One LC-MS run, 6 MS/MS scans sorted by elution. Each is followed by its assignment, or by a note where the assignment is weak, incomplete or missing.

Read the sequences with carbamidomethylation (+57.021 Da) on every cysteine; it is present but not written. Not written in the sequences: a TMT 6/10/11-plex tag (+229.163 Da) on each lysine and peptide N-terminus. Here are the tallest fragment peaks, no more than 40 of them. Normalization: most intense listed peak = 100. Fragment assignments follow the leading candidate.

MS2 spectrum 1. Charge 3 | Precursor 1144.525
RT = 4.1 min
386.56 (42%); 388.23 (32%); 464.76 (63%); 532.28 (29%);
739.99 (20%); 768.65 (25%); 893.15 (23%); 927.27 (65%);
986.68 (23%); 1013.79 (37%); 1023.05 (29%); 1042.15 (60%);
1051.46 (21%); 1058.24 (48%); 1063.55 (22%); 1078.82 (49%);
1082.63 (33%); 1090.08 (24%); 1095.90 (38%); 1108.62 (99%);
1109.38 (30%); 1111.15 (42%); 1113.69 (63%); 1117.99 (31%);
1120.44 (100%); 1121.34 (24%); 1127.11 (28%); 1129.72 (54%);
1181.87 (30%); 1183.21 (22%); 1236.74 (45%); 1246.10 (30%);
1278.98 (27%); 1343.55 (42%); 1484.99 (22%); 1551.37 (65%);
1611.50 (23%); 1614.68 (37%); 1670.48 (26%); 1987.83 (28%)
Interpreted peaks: none
Best candidate: no confident match

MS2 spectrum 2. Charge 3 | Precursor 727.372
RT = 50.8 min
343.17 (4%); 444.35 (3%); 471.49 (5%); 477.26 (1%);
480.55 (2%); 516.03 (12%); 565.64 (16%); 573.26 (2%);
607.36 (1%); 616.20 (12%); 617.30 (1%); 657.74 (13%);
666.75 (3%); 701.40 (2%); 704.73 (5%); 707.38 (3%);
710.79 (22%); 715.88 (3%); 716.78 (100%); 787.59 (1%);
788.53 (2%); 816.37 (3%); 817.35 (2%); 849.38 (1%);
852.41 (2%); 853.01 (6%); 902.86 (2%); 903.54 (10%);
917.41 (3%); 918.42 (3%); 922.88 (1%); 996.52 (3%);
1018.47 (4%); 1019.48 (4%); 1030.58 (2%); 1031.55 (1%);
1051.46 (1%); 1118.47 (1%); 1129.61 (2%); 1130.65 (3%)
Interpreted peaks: none
Best candidate: no reliable match

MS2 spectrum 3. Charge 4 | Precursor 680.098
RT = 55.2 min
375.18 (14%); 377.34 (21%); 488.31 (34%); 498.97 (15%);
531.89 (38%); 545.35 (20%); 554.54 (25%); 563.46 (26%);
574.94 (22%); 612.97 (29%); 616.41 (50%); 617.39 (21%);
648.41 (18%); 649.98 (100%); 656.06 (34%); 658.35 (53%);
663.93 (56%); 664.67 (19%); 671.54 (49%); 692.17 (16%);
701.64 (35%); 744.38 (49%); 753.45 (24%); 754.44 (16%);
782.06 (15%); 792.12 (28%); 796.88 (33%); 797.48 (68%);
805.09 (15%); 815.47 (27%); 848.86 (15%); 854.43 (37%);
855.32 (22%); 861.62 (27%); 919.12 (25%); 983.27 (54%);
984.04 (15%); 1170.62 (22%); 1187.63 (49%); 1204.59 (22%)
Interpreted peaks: 375.18 (y3), 377.34 (y6²⁺), 488.31 (y4), 498.97 (y8²⁺), 531.89 (b9³⁺), 563.46 (y9²⁺), 574.94 (b10³⁺), 612.97 (b11³⁺), 616.41 (y5), 656.06 (b12³⁺), 701.64 (b13³⁺), 744.38 (b14³⁺), 753.45 (y6), 782.06 (b15³⁺), 792.12 (y17³⁺ or b4), 796.88 (b9²⁺), 861.62 (b10²⁺), 983.27 (b12²⁺)
Best candidate: DYHFKVDNDENEHQLSLR, probability 0.95
Calculated monoisotopic mass: 2716.3611 Da; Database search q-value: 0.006; From protein: Nucleophosmin (NPM1, P06748); Position in protein: 28-45

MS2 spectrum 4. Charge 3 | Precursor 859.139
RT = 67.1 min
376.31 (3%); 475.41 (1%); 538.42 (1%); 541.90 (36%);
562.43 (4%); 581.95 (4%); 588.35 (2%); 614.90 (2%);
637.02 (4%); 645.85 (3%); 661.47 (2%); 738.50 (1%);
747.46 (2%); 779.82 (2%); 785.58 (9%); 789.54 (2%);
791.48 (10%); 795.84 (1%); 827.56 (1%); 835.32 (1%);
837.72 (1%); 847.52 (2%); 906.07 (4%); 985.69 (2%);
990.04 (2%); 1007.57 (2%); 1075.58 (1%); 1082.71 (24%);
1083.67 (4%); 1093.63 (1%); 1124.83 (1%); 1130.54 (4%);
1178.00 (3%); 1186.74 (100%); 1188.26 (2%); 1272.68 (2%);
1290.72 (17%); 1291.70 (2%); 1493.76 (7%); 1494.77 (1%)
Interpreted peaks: 376.31 (y1), 562.43 (y2), 588.35 (y7²⁺), 645.85 (y8²⁺), 791.48 (y11²⁺), 1272.68 (y8-H2O), 1290.72 (y8), 1291.70 (y8 iso1)
Best candidate: CFIRSTPPPDRIAWSWK, probability 0.98
Calculated monoisotopic mass: 2574.3935 Da; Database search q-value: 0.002; From protein: Kin of IRRE-like protein 3 (KIRREL3, Q8IZU9); Position in protein: 440-456

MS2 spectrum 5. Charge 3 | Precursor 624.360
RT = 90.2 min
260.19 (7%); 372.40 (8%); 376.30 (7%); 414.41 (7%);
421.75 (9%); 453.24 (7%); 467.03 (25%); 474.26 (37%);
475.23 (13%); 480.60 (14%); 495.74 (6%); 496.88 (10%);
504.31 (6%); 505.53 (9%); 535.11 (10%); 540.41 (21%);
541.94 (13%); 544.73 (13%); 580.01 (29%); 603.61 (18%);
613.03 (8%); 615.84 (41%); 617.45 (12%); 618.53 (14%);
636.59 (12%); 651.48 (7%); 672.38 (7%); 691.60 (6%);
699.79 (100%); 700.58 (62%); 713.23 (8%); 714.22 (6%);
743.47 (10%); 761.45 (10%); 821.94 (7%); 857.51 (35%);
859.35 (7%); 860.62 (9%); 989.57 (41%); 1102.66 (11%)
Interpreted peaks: none
Best candidate: unknown

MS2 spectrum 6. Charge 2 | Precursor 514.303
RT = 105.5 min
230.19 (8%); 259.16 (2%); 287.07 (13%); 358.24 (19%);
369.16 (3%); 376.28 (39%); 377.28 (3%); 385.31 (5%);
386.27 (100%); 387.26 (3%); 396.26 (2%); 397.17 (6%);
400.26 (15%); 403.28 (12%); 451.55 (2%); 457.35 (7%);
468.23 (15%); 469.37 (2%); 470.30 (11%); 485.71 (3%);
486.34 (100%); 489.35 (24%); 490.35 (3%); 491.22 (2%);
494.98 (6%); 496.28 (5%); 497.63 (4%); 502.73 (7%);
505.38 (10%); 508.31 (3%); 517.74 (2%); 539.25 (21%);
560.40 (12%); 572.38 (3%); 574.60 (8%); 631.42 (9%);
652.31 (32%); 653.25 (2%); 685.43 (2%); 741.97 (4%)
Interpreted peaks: none
Best candidate: no reliable match

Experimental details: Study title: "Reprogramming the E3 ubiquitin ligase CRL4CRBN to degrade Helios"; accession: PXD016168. The sample comes from Homo sapiens. Experimental condition: run type: fraction series; strain: Jurkat; material: cells; health: T-cell acute lymphoblastic leukemia cell line; time: 4 hours; tmt channels: vehicle (DMSO) x3, ALV1 1 µM, ALV2 1 µM; fraction: 7. Digestion was done with trypsin. Spectra from Orbitrap Fusion Lumos, fragmentation method CID. Fragment masses are of low resolution, good to about 0.5 m/z.